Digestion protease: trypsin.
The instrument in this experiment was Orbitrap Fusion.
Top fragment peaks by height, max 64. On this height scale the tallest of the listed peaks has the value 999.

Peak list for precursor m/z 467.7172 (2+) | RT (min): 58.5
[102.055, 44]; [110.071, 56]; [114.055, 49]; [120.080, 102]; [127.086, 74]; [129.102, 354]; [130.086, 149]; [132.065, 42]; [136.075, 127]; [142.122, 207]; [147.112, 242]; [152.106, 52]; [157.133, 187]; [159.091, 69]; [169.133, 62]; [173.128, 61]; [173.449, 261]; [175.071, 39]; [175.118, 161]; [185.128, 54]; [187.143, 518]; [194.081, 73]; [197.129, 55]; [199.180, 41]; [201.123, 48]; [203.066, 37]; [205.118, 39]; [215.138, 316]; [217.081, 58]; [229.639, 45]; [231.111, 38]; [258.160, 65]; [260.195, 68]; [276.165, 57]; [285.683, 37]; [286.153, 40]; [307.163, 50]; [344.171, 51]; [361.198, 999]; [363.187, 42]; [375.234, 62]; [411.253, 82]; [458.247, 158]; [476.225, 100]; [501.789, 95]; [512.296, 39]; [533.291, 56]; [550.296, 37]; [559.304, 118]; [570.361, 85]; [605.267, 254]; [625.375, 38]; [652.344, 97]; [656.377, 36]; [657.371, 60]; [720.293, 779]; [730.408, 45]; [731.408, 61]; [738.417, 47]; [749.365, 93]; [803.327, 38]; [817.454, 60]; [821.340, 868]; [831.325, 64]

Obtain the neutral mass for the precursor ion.
The calculation (m/z − 1.00728) × 2 returns 933.420 Da.

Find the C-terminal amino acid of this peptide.
The residue is arginine (R).

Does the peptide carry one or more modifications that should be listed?
Modifications to report: none.

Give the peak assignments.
{"y1": 175.118, "y2": 361.198, "y3": 476.225, "y4": 605.267, "y5": 720.293, "y6": 821.340, "b2": 215.138, "y2-NH3": 344.171, "y6-H2O": 803.327, "b2-H2O": 197.129, "a2": 187.143, "internal-TD": 217.081, "imm. E": 102.055, "imm. W": 159.091}

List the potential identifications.
  ITDEDWR (confident, 99%)

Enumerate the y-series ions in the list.
y1, y2, y3, y4, y5 and y6.

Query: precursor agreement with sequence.
With a calculated m/z of 467.7169, the error comes to +0.7 ppm.

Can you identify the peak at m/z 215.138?
The peak at m/z 215.138 comes from b2, that is, the first 2 residues (IT), charge 1+.

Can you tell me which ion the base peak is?
The signal at m/z 361.198 is annotated y2: the last 2 residues (WR), charge 1+.